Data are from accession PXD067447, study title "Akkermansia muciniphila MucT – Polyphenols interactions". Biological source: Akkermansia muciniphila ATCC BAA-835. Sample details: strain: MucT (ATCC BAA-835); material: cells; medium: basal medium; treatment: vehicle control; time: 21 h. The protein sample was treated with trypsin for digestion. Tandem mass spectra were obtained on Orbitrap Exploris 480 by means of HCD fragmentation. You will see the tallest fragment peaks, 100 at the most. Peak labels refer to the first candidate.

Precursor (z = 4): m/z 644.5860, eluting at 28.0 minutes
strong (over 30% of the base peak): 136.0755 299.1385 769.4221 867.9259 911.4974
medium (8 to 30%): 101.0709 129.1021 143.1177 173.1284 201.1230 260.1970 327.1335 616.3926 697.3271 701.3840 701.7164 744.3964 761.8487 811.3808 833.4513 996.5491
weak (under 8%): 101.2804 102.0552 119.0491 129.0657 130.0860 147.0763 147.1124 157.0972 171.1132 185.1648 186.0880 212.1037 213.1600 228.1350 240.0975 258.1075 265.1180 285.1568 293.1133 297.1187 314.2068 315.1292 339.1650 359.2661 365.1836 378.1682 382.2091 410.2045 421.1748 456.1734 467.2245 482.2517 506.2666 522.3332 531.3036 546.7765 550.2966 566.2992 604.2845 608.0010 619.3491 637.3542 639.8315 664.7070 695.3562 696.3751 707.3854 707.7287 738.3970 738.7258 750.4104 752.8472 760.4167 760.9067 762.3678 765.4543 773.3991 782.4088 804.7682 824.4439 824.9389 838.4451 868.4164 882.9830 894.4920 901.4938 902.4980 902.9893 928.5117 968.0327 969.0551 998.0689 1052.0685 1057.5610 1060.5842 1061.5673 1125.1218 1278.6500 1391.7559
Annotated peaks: [(101.07, "imm Q"), (102.06, "imm E"), (129.10, "y1-H2O"), (130.09, "y1-NH3"), (136.08, "imm Y"), (143.12, "internal-GI-CO"), (147.11, "y1"), (157.10, "internal-GV"), (171.11, "internal-GI"), (185.16, "internal-VL-CO"), (186.09, "internal-QG"), (212.10, "internal-PN"), (213.16, "internal-VL"), (228.14, "internal-VQ"), (240.10, "internal-EQ-H2O"), (258.11, "internal-EQ"), (260.20, "y2"), (265.12, "internal-YE-CO"), (285.16, "internal-GVQ"), (293.11, "internal-YE"), (297.12, "internal-EQG-H2O"), (299.14, "a2"), (315.13, "internal-EQG"), (327.13, "b2"), (359.27, "y3"), (378.17, "internal-DYV"), (382.21, "internal-GVQP"), (421.17, "internal-YEQ"), (456.17, "b3"), (522.33, "y4"), (608.00, "y15+++"), (619.35, "y5-H2O"), (637.35, "y5"), (664.71, "y17+++"), (707.39, "y18+++"), (750.41, "y19+++"), (760.42, "y12-H2O++"), (760.91, "y12-NH3++"), (765.45, "y6"), (769.42, "y12++"), (773.40, "internal-PNRELY"), (804.77, "y20+++"), (824.44, "y13-H2O++"), (824.94, "y13-NH3++"), (833.45, "y13++"), (882.98, "y14++"), (902.50, "y15-H2O++"), (902.99, "y15-NH3++"), (911.50, "y15++"), (928.51, "y7"), (968.03, "y16++"), (996.55, "y17++"), (1052.07, "y18-NH3++"), (1060.58, "y18++"), (1125.12, "y19++")]
Candidate: YYEQGIGVQPNRELYKDYVLK (prob. 99%)
Theoretical neutral mass: 2574.3118 Da | Error: +1.2 ppm | Share of listed intensity explained: 65% | Bond coverage: 16 of 20 | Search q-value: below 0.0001 | Protein's organism: Akkermansia muciniphila | Measured neutral mass: 2574.315 Da | Order taken from the database: P10-L14